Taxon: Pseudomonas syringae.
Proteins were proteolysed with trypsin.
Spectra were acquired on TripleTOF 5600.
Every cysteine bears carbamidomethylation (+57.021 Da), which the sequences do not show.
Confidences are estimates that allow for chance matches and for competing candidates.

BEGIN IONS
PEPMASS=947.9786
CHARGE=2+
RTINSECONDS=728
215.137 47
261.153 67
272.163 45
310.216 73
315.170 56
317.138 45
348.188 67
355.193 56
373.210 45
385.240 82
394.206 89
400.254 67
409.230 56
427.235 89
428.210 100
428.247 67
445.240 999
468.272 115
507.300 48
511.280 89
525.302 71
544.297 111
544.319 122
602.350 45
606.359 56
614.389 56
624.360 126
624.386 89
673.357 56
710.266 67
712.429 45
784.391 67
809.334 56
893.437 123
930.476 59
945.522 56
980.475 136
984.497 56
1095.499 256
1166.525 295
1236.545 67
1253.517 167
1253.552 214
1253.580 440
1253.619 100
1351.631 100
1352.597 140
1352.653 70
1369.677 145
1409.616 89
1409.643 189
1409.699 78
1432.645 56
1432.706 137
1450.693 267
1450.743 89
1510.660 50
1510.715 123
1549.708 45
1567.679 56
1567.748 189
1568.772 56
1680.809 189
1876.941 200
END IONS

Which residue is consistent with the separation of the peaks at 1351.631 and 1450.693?
The interval measures 99.062 and matches valine (V), residue mass 99.068.

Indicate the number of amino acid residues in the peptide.
19 residues.

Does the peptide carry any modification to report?
No, none.

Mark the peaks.
b2: 215.14
y2: 261.15
TLG internal: 272.16
b3-H2O: 310.22
y3: 348.19
TLGT internal: 373.21
b4: 385.24
y4-H2O: 427.24
y4-NH3: 428.21
y4: 445.24
b5-H2O: 468.27
b6-H2O: 525.30
y5: 544.32
b7-H2O: 624.36
y6: 673.36
y8: 893.44
y9: 980.48
b11-H2O: 984.50
y10: 1095.50
y11: 1166.53
y12-NH3: 1236.55
y12: 1253.55
b14: 1351.63
y13: 1352.65
y14: 1409.64
b15-H2O: 1432.71
b15: 1450.69
y15: 1510.72
y16-H2O: 1549.71
y16: 1567.75
y17: 1680.81

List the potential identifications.
LTLGTGVSADSGYEVPSNK
Reliability: firm, 99%

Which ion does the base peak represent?
Peak m/z 445.240 -> y4: the last 4 residues (PSNK), charge 1+.

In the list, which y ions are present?
y2, y3, y4, y5, y6, y8, y9, y10, y11, y12, y13, y14, y15, y16 and y17.

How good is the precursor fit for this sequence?
m/z (calc) = 947.9733; error = +5.6 ppm.

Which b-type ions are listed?
b2, b4, b14 and b15.